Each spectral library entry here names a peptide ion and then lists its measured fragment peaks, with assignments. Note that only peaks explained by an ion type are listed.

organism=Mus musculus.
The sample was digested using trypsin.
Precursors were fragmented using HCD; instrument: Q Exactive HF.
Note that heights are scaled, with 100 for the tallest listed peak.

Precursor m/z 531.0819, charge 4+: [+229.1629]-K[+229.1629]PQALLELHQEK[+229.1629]
230.170 100 whole tag
297.156 16 int(PQA)
376.275 47 y1
385.720 3 y4++
406.774 3 b3++
410.240 6 int(PQAL)
442.292 19 b4++
498.833 27 b5++
499.336 33 b5++ isotope
505.318 41 y2
555.377 16 b6++
555.878 17 b6++ isotope
587.428 17 b1
616.350 16 y3-NH3
619.897 26 b7++
633.377 41 y3
770.437 5 y4
Reliability: 99%

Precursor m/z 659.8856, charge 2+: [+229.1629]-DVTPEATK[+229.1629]
199.108 5 int(TP)
227.103 8 int(PE)
230.170 94 whole tag
298.140 8 int(PEA)
345.197 100 b1
376.275 28 y1
399.187 5 int(TPEA)
416.270 35 a2
444.265 49 b2
477.323 20 y2
517.318 14 a3
527.302 8 b3-H2O
545.313 42 b3
548.360 29 y3
677.402 7 y4
743.414 5 a5
756.444 3 y5-H2O
771.408 16 b5
774.456 59 y5
842.446 8 b6
875.504 12 y6
943.490 3 b7
974.571 8 y7
Reliability: 99%

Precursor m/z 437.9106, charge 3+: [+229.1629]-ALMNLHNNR
158.092 23 y1-NH3
175.119 70 y1
229.094 4 int(NN)
230.170 75 whole tag
252.109 16 int(HN)
272.136 6 y2-NH3
273.212 19 a1
289.162 6 y2
301.207 72 b1
384.199 9 y6++
386.178 16 y3-NH3
386.296 28 a2
403.205 64 y3
414.291 100 b2
517.338 5 a3
523.238 6 y4-NH3
540.264 45 y4
545.332 53 b3
631.381 16 a4
653.347 5 y5
659.374 39 b4
Reliability: 99%